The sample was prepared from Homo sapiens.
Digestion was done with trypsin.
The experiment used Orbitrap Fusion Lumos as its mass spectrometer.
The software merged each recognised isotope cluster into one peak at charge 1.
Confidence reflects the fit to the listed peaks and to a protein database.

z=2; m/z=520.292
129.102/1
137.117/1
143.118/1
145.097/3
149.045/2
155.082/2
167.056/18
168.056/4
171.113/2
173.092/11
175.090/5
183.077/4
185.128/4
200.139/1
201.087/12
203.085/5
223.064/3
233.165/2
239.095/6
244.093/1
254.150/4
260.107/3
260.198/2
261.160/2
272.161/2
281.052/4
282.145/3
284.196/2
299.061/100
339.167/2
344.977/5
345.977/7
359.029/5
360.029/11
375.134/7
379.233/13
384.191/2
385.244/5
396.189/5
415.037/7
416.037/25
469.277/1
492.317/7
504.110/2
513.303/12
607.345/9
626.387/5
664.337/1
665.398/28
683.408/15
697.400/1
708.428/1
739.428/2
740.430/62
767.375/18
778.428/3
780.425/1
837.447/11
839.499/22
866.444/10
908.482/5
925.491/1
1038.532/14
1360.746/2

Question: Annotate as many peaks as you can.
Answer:
a2: 173.09
b2-H2O: 183.08
y1: 185.13
b2: 201.09
a3: 272.16
b3-H2O: 282.15
y2: 284.20
b4-H2O: 339.17
y3: 385.24
b5-H2O: 396.19
y4: 513.30
y5: 626.39
y6-H2O: 665.40
y6: 683.41
y7: 740.43
b9-H2O: 837.45
y8: 839.50

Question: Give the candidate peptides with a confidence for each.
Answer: EAVGGLQTVR(+10)
Assignment confidence: very high